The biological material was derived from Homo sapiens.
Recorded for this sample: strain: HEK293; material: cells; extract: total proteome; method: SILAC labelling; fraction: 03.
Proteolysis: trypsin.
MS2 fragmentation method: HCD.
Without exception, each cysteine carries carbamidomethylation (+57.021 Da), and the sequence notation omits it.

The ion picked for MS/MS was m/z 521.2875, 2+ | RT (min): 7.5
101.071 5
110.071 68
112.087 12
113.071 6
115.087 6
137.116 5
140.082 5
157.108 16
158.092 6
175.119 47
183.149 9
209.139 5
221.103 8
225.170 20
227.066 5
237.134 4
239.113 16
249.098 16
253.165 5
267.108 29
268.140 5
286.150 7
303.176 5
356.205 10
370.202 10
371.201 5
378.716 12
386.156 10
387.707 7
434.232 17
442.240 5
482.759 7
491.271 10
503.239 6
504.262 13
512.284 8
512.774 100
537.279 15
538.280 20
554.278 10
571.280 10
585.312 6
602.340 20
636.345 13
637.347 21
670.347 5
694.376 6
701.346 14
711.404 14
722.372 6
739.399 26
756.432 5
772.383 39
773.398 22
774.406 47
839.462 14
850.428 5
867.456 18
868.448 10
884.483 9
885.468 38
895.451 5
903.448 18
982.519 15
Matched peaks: 175.119 -> y1 +R | 303.176 -> y2 +Q | 554.278 -> y5 +GGH | 701.346 -> y6 +F | 772.383 -> y7 +A | 885.468 -> y8 +I | 602.340 -> b6 | 739.399 -> b7 +H | 370.202 -> b7^2 | 867.456 -> b8 +Q | 434.232 -> b8^2 | 157.108 -> y1-H2O | 158.092 -> y1-NH3 | 286.150 -> y2-NH3 | 868.448 -> y8-NH3 | 253.165 -> b2-NH3 | 585.312 -> b6-NH3 | 722.372 -> b7-NH3 | 850.428 -> b8-NH3 | 711.404 -> a7 | 839.462 -> a8 | 512.284 -> p-H2O^2 | 512.774 -> p-NH3^2 | 101.071 -> imm. Q | 110.071 -> imm. H | 112.087 -> imm. R-NH3
Hits:
#1 RIAFGGHQR 0.99
Calculated monoisotopic mass: 1040.5628 Da | Precursor error: -2.3 ppm | Backbone bonds with an ion: 7 of 8 | Protein match: Structural maintenance of chromosomes protein 1A (SMC1A, Q14683) | Position in protein: 627-635 | Organism: Homo sapiens | Measured neutral mass: 1040.560 Da